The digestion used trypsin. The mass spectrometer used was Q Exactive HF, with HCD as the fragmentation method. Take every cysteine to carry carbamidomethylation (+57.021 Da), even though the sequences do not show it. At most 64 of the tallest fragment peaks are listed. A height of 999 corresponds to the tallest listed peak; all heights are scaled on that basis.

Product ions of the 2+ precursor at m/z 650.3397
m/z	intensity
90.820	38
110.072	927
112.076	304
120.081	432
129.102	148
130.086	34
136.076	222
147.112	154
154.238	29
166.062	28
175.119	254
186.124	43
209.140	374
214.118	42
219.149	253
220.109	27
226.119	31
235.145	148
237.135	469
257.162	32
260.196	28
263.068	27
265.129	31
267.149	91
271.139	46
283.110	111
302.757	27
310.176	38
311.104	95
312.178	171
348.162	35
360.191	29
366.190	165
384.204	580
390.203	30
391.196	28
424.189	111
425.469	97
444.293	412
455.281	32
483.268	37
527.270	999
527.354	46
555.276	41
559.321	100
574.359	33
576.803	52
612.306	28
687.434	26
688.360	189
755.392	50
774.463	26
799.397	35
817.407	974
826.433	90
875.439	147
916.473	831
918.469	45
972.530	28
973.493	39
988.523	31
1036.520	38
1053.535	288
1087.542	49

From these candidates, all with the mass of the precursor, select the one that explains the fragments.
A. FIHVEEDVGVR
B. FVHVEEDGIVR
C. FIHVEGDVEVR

It's B: FVHVEEDGIVR.

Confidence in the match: near certain, 99%
Fragment assignments: immonium H at 110.07; immonium F at 120.08; y1 at 175.12; int VH-28 at 209.14; a2 at 219.15; int VH at 237.14; y2-17 at 257.16; b3-18 at 366.19; b3 at 384.20; y4 at 444.29; b4 at 483.27; y9^2 at 527.27; y5 at 559.32; y10^2 at 576.80; y6 at 688.36; y7-18 at 799.40; y7 at 817.41; y8 at 916.47; y9 at 1053.54